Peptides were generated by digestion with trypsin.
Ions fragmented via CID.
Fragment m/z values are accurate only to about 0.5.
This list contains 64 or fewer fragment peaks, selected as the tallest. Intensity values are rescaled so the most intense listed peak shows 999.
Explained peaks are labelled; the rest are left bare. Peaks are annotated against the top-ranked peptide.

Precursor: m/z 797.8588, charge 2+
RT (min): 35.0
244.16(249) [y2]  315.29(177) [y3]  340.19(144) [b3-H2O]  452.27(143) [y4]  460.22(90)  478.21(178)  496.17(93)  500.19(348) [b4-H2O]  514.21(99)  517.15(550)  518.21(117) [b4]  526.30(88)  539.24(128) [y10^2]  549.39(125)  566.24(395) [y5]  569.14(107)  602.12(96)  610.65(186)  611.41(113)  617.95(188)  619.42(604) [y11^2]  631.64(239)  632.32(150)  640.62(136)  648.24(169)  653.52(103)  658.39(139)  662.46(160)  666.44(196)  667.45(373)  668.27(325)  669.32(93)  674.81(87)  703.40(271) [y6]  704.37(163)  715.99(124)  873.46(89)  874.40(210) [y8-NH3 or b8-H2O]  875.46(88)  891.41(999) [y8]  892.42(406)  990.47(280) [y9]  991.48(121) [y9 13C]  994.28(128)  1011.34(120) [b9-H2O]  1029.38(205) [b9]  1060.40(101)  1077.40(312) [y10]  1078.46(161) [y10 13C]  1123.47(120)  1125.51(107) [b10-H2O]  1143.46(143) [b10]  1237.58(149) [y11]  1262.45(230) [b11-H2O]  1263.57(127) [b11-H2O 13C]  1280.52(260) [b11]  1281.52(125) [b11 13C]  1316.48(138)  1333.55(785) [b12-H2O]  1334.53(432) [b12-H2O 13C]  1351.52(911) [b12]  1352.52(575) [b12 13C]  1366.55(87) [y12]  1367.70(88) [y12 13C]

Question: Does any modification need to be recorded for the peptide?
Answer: Yes. What should be reported: carbamidomethylation on C4.

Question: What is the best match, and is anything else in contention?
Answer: EVEC[Carbamidomethyl]SVMGHNHAPK, 0.99

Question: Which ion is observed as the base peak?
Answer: m/z 891.41: y8, the last 8 residues (MGHNHAPK), charge 1+.

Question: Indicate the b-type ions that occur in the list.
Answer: b4, b9, b10, b11 and b12.

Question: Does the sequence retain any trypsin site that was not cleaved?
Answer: It has none.